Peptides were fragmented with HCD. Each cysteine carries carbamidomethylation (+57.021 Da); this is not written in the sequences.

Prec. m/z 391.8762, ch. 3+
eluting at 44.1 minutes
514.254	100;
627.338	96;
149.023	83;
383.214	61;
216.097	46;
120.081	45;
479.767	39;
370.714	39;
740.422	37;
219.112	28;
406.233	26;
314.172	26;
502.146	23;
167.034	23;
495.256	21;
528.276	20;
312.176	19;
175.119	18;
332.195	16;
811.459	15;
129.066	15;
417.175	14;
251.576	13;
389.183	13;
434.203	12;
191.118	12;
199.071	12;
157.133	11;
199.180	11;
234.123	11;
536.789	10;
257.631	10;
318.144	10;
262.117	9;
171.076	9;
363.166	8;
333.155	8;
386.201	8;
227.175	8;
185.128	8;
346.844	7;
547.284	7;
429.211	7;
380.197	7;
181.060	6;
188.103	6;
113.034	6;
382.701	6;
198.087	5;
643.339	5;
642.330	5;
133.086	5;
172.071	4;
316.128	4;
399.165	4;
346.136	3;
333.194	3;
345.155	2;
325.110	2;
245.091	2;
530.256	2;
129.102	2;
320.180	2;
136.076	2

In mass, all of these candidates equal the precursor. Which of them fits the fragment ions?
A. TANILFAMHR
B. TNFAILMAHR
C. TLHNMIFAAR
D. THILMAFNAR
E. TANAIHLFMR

B = TNFAILMAHR. b and y ion matches: 5 for A, 17 for B, 2 for C, 2 for D and 2 for E.

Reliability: 99%
Peak labels: 120.08 -> immonium F; 157.13 -> internal-AI-CO; 175.12 -> y1; 185.13 -> internal-AI; 188.10 -> a2; 191.12 -> internal-FA-CO; 198.09 -> b2-H2O; 199.07 -> b2-NH3; 199.18 -> internal-IL-CO; 216.10 -> b2; 219.11 -> internal-FA; 227.18 -> internal-IL; 234.12 -> internal-NF-CO; 257.63 -> y4^2; 262.12 -> internal-NF; 312.18 -> y2; 314.17 -> y5^2; 320.18 -> y8^3; 332.20 -> internal-FAI; 333.16 -> internal-NFA; 345.16 -> b3-H2O; 346.14 -> b3-NH3; 363.17 -> b3; 370.71 -> y6^2; 383.21 -> y3; 386.20 -> prec-NH3^3; 406.23 -> y7^2; 417.18 -> b4-NH3; 434.20 -> b4; 479.77 -> y8^2; 514.25 -> y4; 528.28 -> y9-NH3^2; 530.26 -> b5-NH3; 536.79 -> y9^2; 547.28 -> b5; 627.34 -> y5; 643.34 -> b6-NH3; 740.42 -> y6; 811.46 -> y7